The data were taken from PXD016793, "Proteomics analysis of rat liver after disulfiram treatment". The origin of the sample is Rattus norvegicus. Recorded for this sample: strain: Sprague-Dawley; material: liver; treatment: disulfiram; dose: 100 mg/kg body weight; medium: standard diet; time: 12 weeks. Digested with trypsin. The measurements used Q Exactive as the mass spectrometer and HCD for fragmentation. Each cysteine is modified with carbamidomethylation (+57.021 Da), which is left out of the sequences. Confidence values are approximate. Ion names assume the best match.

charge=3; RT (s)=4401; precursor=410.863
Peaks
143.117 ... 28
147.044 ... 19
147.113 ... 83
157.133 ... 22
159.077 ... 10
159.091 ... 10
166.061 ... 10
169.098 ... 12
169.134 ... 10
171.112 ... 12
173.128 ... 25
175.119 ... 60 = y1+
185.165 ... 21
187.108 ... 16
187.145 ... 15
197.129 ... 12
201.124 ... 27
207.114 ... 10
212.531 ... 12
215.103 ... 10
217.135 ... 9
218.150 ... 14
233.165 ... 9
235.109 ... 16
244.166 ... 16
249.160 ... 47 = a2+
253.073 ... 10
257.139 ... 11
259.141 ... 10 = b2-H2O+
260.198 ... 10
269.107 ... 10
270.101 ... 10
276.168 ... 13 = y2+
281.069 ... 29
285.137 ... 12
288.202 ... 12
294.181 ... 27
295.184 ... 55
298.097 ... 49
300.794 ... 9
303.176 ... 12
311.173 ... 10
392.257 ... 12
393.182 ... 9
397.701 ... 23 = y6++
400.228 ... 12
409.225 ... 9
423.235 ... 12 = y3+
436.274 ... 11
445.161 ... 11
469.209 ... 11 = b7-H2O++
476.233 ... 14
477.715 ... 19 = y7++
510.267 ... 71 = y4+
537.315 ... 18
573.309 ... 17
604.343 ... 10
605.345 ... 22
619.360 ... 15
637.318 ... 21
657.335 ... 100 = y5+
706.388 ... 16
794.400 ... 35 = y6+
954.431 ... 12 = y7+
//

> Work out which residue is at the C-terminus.
Arginine, i.e. R.

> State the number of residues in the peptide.
9 residues long.

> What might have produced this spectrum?
1. YICHFSFTR (confidence 0.99)

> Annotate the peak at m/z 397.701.
You are looking at y6++ at m/z 397.701, which corresponds to the last 6 residues (HFSFTR), charge 2+.